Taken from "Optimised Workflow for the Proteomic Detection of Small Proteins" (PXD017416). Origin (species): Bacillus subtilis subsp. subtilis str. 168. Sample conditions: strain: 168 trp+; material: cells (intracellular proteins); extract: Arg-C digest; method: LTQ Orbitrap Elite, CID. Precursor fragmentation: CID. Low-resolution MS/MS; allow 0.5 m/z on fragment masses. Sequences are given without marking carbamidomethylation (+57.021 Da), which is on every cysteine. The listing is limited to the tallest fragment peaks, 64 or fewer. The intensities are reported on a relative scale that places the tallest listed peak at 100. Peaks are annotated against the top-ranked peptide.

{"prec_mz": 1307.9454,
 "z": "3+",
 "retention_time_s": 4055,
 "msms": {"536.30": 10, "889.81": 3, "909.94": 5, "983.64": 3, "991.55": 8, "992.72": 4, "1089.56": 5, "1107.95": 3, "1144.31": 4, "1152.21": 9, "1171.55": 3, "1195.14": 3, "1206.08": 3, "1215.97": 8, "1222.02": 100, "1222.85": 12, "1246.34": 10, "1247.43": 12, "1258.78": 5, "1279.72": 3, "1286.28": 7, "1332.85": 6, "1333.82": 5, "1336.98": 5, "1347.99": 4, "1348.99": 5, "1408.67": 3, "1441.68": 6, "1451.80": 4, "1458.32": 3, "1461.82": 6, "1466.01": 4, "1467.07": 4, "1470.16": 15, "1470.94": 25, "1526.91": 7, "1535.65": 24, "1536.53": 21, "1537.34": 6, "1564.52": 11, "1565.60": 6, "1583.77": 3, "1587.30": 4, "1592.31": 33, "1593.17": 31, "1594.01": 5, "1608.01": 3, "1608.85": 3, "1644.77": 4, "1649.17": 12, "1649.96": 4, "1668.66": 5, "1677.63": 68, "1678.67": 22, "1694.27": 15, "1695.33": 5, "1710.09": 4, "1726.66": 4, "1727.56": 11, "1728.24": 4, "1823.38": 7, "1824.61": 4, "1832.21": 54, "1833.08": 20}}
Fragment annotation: no ion series assigned
Ranked matches: none found
Precursor neutral mass: 3920.814 Da